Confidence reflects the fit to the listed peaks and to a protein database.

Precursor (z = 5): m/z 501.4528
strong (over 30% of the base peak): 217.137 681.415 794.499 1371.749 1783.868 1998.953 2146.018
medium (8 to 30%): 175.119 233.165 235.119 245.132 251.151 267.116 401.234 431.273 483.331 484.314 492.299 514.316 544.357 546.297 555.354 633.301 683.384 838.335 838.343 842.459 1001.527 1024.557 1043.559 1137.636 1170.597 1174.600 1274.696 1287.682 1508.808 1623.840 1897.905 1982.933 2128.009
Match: IMLFTNC(cam)DHPHIDDLHLQKR (very high)
Mass error: +0.6 ppm | Explained intensity: 66% | Bond coverage: 16 of 19 | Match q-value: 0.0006 | Order not fixed by the main ion series: I1-M2, Q18-K19
Peak assignments: 175.119 = y1 | 217.137 = a2 | 235.119 = int. HP | 245.132 = b2 | 251.151 = int. HI | 431.273 = y3 | 544.357 = y4 | 681.415 = y5 | 794.499 = y6 | 1024.557 = y8 | 1137.636 = y9 | 1274.696 = y10 | 1371.749 = y11 | 1508.808 = y12 | 1623.840 = y13 | 1783.868 = y14 | 1897.905 = y15 | 1998.953 = y16 | 2128.009 = y17-18 | 2146.018 = y17

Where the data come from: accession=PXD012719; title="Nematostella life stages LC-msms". Taxon: Nematostella vectensis. Cleaved with trypsin. Measured on Q Exactive. Multiply charged fragments may be listed at their singly charged m/z, since the data were charge-deconvoluted.